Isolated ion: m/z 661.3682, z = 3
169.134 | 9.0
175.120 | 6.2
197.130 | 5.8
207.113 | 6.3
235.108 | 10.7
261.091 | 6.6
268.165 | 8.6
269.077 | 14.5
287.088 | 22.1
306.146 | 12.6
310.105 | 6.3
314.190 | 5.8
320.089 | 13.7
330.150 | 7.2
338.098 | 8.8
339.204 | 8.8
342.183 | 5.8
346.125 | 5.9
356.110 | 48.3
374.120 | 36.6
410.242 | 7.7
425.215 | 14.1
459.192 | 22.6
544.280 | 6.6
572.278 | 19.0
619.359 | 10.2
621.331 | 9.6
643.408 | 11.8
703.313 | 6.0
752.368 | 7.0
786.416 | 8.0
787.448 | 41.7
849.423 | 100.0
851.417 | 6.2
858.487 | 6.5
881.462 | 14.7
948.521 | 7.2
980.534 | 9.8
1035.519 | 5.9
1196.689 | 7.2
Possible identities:
#1 YAAAPVAAAPVAAAPAPIYAR 0.90
Molecular formula: C93H144N24O24
Precursor error: +2.1 ppm
Explained intensity: 19%
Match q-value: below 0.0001
From protein: Putative cuticle protein (BmorCPR68, C0H6R0)
Neutral mass: 1981.083 Da
Peak assignments: 175.120 y1, 619.359 y5, 787.448 y7, 858.487 y8, 1196.689 y12, 235.108 b2, 306.146 b3, 786.416 b9, 207.113 a2

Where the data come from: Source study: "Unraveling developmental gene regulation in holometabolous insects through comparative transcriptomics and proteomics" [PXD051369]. Source species: Bombyx mori. Conditions of this sample: material: whole animal; time: pupa, day 3 post-pupation; stage: pupa. Proteolytic enzyme: trypsin. Instrument and fragmentation method: Orbitrap Exploris 480, HCD.